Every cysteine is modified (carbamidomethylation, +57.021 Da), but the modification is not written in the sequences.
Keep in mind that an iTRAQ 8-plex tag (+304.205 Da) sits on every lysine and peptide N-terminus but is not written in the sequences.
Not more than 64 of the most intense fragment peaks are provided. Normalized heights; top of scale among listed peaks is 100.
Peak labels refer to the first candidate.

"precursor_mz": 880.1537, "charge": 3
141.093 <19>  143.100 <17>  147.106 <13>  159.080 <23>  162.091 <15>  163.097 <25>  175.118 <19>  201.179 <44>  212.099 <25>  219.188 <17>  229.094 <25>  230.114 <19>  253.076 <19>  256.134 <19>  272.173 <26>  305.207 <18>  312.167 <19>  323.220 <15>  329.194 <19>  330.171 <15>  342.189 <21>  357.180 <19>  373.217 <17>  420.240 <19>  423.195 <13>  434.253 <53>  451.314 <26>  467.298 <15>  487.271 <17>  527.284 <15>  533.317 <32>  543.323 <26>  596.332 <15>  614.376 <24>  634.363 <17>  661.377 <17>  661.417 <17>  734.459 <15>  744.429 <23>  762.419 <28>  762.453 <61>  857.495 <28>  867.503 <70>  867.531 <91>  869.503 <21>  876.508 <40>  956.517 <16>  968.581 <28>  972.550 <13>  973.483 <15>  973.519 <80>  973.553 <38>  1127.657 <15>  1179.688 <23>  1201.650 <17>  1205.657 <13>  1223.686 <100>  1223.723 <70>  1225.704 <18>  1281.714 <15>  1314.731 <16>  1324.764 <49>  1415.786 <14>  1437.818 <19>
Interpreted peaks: 175.118: y1 +R; 272.173: y2 +P; 373.217: y3 +T; 543.323: y5 +GL; 867.503: y9; 1223.686: y13; 1437.818: y15 +LT; 434.253: b1 +E; 533.317: b2 +V; 661.377: b3 +Q; 762.419: b4 +T; 973.519: b6 +PN; 1205.657: y13-H2O; 744.429: b4-H2O
Possible peptides: {"EVQTPNPMLTPSATPGVAGLTPR": "confident"}
Elemental formula: C108[13C]7H192N31[15N]O36S
Precursor error: +11.0 ppm
Precursor neutral mass: 2637.439 Da
Residues whose order the peaks leave open: P5-N6, P7-M8, L9-T10, P11-T14, P15-A18, G19-L20

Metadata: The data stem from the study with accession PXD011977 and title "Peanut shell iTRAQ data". Organism(s): Arachis hypogaea. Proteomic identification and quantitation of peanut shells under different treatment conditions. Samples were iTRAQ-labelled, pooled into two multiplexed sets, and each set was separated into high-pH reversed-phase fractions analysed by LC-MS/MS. Conditions of this sample: run type: fraction series; material: shell; extract: high-pH reversed-phase peptide fraction; itraq channels: mixed treatment conditions. The protein sample was treated with trypsin for digestion. Run on TripleTOF 5600.